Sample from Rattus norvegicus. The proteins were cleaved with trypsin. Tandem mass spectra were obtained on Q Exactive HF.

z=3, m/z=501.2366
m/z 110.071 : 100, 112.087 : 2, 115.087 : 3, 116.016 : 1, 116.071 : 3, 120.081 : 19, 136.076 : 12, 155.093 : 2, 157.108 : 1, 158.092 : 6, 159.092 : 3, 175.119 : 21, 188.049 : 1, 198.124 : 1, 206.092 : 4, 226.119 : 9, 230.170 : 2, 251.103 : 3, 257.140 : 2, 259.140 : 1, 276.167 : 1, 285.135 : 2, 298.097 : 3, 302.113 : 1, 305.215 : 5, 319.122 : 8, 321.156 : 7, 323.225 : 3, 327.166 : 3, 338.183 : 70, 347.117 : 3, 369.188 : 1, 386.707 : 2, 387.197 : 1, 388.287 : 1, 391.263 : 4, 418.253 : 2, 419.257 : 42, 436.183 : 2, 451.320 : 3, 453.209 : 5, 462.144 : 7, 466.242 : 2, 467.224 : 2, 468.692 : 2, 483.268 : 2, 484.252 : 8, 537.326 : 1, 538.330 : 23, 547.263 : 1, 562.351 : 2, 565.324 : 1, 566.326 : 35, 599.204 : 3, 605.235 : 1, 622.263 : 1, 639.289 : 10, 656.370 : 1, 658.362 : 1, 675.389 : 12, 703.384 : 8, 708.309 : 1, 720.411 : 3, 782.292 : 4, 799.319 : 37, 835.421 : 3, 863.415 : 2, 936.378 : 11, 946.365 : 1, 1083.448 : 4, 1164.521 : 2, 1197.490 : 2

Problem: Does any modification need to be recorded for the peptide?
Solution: Yes. Modification(s): a TMTpro tag on the N-terminus and carbamidomethylation on C4.

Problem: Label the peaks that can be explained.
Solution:
  110.07 Imm-H
  112.09 Imm-R-NH3
  120.08 Imm-F
  136.08 Imm-Y
  157.11 y1-H2O
  158.09 y1-NH3
  159.09 Imm-W
  175.12 y1
  257.14 internal FH-CO
  285.14 internal FH
  298.10 internal HC(cam)
  302.11 internal WD
  305.22 whole tag
  319.12 internal C(cam)W-CO
  321.16 y2-NH3
  338.18 y2
  347.12 internal C(cam)W
  391.26 a1
  419.26 b1
  436.18 y3-NH3
  453.21 y3
  462.14 internal C(cam)WD
  468.69 y6^2
  538.33 a2
  566.33 b2
  599.20 internal HC(cam)WD
  622.26 y4-NH3
  639.29 y4
  675.39 a3
  703.38 b3
  782.29 y5-NH3
  799.32 y5
  835.42 a4
  863.42 b4
  936.38 y6
  1083.45 y7
  1164.52 b6

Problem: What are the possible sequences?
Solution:
1. (tmtpro)-NFHC(cam)WDYR (prob. 99%)

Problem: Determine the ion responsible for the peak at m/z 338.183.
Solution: Peak m/z 338.183 -> y2: the last 2 residues (YR), charge 1+.

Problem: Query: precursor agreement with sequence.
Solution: The calculated value is m/z 501.2370, and the resulting error is -0.9 ppm.